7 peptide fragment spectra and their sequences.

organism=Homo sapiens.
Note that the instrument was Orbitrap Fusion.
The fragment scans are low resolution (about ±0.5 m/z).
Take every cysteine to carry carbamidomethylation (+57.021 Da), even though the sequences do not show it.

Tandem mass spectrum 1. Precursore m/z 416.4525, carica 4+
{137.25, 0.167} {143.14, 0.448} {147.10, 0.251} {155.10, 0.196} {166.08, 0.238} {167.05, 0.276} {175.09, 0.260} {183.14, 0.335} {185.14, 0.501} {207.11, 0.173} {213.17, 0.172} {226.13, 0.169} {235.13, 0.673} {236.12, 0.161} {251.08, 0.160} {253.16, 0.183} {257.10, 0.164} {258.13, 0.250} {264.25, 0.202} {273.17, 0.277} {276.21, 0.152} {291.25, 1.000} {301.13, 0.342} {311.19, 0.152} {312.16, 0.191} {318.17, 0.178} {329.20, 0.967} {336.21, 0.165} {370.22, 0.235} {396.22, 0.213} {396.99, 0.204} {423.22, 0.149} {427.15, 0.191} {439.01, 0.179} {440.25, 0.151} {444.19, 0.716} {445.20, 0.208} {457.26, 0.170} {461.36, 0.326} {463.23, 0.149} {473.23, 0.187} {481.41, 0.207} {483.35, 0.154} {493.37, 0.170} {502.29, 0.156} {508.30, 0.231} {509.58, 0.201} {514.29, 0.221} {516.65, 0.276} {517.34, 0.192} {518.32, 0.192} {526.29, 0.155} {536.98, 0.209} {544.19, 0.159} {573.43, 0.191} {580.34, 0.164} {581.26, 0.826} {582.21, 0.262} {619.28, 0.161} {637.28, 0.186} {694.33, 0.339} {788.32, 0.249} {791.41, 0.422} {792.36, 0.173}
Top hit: TPHYGSQTPLHDGSR(+10) (99%)
Peak labels:
185.14,y1
291.25,y5^2
311.19,y3-H2O
312.16,y3-NH3
318.17,b3-H2O
329.20,y3
336.21,b3
396.22,y7^2
427.15,y4-NH3
444.19,y4
445.20,y4 M+1
581.26,y5
582.21,y5 M+1
694.33,y6
791.41,y7
792.36,y7 M+1

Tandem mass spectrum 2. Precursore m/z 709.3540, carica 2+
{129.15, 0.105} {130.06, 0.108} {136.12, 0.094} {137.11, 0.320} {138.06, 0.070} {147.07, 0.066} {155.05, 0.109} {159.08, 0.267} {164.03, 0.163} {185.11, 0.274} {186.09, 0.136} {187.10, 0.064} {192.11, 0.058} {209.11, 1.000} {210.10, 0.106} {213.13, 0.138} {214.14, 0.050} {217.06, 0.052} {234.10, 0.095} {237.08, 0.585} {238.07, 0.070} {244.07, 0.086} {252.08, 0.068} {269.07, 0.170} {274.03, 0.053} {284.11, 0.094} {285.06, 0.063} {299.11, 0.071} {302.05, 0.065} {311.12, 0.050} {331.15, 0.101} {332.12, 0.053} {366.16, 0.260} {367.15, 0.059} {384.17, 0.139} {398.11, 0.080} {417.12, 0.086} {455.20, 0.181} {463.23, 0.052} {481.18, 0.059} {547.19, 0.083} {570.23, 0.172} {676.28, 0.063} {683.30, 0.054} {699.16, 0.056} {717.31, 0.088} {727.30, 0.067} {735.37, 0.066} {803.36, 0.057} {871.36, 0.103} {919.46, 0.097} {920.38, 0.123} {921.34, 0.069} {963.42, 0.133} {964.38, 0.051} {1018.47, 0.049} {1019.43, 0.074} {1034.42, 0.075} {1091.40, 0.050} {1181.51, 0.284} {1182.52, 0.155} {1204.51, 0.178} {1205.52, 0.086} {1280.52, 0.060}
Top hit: HVFYSTIDWNK(+8) (99%)
Peak labels:
136.12,immonium Y
137.11,y1-H2O
155.05,y1
159.08,immonium W
209.11,a2
237.08,b2
252.08,y2-NH3
269.07,y2
366.16,b3-H2O
384.17,b3
455.20,y3
547.19,b4
570.23,y4
683.30,y5
717.31,b6-H2O
735.37,b6
871.36,y7
963.42,b8
964.38,b8 M+1
1034.42,y8
1181.51,y9
1182.52,y9 M+1
1280.52,y10

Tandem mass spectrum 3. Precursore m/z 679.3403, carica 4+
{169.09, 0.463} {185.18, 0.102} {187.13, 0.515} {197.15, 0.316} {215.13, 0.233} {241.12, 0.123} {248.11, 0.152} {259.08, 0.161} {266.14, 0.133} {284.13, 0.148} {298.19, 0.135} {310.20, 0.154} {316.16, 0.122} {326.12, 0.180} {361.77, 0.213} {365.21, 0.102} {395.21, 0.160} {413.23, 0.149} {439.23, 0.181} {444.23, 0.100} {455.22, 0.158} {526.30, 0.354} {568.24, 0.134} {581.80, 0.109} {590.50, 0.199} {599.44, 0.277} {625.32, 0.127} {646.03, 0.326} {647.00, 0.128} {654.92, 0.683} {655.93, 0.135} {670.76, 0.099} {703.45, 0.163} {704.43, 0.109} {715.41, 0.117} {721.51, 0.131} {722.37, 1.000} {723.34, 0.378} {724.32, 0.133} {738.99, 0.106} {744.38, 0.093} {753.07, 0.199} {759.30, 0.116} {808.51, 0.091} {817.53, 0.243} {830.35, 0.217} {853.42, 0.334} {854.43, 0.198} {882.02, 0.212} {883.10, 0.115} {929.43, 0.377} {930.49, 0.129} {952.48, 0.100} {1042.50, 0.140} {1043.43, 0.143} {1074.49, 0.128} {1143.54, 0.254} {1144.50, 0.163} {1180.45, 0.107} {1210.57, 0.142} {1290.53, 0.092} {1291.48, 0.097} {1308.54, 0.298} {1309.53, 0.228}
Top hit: EK(+8)VWAHYEEQPVEEVMPVLEEK(+8) (99%)
Peak labels:
248.11,b2-H2O
266.14,b2
284.13,y2
361.77,y6^2
365.21,b3
413.23,y3
526.30,y4
625.32,y5
654.92,b10^2
703.45,b11^2
722.37,y6
723.34,y6 M+1
753.07,b12^2
759.30,b6
808.51,b13-H2O^2
817.53,b13^2
853.42,y7
854.43,y7 M+1
882.02,b14^2
952.48,y8
1180.45,b9
1210.57,y10
1290.53,b10-H2O
1308.54,b10
1309.53,b10 M+1

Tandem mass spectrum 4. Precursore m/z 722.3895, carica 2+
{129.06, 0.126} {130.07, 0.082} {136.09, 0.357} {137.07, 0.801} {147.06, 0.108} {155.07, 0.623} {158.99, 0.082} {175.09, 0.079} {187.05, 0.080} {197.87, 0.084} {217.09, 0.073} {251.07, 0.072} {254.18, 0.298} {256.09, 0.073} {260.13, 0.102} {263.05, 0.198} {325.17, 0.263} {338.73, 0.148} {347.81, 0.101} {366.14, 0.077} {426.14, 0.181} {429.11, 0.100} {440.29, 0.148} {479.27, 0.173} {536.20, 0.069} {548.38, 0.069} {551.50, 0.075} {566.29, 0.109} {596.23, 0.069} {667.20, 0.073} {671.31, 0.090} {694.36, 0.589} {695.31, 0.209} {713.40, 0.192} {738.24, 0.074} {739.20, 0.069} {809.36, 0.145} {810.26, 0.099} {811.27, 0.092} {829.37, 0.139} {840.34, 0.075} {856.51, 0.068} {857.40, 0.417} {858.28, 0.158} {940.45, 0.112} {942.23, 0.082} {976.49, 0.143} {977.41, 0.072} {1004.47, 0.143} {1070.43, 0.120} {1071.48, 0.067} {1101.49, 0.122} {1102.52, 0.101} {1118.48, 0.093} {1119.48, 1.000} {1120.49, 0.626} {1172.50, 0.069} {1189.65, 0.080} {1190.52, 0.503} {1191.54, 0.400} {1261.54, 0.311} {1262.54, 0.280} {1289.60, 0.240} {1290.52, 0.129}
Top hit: R(+10)AQLSQYFDAVK(+8) (99%)
Peak labels:
136.09,immonium Y
137.07,y1-H2O
155.07,y1
254.18,y2
325.17,y3
347.81,b6^2
366.14,b3
440.29,y4
479.27,b4
548.38,b5-H2O
566.29,b5
694.36,b6
695.31,b6 M+1
713.40,precursor-H2O^2
829.37,a7
840.34,b7-NH3
857.40,b7
858.28,b7 M+1
976.49,a8
1004.47,b8
1101.49,b9-H2O
1119.48,b9
1120.49,b9 M+1
1172.50,b10-H2O
1189.65,y10-NH3
1190.52,b10
1191.54,b10 M+1
1289.60,b11
1290.52,b11 M+1

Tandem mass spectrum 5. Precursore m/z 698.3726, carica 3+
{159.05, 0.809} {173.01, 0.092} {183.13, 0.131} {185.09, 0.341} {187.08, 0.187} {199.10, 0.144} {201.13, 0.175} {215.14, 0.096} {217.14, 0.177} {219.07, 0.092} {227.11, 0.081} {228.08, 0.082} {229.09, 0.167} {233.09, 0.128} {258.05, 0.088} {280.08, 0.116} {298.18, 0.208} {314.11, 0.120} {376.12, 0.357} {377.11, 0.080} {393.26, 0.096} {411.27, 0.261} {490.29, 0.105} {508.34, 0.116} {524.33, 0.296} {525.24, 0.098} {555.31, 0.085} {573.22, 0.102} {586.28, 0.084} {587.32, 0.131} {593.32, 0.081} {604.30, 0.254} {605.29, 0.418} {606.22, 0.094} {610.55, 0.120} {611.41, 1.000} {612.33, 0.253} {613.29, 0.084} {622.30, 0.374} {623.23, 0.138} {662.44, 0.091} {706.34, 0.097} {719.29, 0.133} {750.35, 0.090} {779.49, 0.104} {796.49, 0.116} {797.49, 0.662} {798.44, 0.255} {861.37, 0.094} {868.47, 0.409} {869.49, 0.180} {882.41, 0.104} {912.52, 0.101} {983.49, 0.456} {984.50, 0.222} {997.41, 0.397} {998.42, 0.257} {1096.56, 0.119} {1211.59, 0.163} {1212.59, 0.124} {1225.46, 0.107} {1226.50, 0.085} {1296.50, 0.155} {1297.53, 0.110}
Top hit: K(+8)LEENPYDLDAWSILIR(+10) (99%)
Peak labels:
159.05,immonium W
185.09,y1
233.09,b2-NH3
298.18,y2
393.26,y3-H2O
411.27,y3
490.29,b8-H2O^2 or b4-H2O
508.34,b4
524.33,y4
525.24,y4 M+1
593.32,y5-H2O
604.30,b5-H2O or b10-H2O^2
605.29,b5-NH3
611.41,y5
612.33,y5 M+1
622.30,b5
623.23,b5 M+1
719.29,b6
797.49,y6
798.44,y6 M+1
868.47,y7
869.49,y7 M+1
882.41,b7
983.49,y8
984.50,y8 M+1
997.41,b8
998.42,b8 M+1
1096.56,y9
1211.59,y10
1212.59,y10 M+1
1225.46,b10
1226.50,b10 M+1
1296.50,b11
1297.53,b11 M+1

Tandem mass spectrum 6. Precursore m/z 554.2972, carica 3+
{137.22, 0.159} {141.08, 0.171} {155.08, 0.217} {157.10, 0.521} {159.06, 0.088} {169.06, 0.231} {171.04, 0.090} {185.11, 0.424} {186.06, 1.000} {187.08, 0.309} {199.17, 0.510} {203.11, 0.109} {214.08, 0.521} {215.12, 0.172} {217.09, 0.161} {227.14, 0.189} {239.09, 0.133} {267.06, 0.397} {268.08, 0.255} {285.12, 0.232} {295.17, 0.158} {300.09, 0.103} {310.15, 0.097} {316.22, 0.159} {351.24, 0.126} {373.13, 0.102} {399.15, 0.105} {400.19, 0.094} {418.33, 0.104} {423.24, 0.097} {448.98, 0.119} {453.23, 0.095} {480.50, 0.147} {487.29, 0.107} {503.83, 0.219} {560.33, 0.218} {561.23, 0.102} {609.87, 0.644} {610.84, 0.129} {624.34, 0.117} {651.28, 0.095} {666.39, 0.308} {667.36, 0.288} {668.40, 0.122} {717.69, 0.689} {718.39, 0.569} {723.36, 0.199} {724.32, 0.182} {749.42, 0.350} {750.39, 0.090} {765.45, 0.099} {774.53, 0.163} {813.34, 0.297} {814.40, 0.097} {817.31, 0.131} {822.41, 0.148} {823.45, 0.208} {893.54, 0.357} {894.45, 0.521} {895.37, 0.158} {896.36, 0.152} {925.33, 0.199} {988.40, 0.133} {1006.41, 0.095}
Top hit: IITDVIGNPEEER(+10)R(+10) (99%)
Peak labels:
185.11,y1
199.17,a2
227.14,b2
310.15,b3-H2O
351.24,y2
418.33,y6^2
503.83,y8^2
560.33,y9^2
609.87,y10^2
717.69,y12^2
774.53,y13^2
1006.41,y8

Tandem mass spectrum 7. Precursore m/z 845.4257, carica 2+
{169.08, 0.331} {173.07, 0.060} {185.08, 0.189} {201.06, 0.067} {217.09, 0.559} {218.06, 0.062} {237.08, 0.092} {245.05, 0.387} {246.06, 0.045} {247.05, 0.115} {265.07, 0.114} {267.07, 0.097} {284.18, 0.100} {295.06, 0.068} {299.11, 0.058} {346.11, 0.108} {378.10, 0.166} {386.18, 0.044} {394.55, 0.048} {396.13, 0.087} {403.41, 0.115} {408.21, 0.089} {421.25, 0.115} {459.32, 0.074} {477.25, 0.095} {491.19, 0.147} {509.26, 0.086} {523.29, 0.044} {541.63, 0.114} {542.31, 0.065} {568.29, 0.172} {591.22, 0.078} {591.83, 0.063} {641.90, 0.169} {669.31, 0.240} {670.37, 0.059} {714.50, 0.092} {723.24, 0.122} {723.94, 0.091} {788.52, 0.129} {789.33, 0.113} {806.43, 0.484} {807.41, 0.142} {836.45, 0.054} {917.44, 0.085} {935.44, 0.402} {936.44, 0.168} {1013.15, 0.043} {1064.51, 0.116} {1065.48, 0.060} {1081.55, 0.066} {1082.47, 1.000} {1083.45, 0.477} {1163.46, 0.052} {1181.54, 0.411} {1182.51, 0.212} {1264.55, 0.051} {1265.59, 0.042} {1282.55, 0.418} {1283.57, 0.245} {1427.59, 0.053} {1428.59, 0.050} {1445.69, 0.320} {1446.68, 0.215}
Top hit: IMYTVFEHTFHVR(+10) (99%)
Peak labels:
185.08,y1
217.09,a2
245.05,b2
267.07,y2-NH3
284.18,y2
408.21,b3
421.25,y3
459.32,y7-H2O^2
491.19,b4-H2O
509.26,b4
541.63,y8^2
568.29,y4
641.90,y10^2
669.31,y5
670.37,y5 M+1
714.50,y11-H2O^2
723.24,y11^2
806.43,y6
807.41,y6 M+1
836.45,precursor-H2O^2
917.44,y7-H2O
935.44,y7
936.44,y7 M+1
1064.51,y8-H2O
1082.47,y8
1083.45,y8 M+1
1163.46,y9-H2O
1181.54,y9
1182.51,y9 M+1
1264.55,y10-H2O
1282.55,y10
1283.57,y10 M+1
1427.59,y11-H2O
1445.69,y11
1446.68,y11 M+1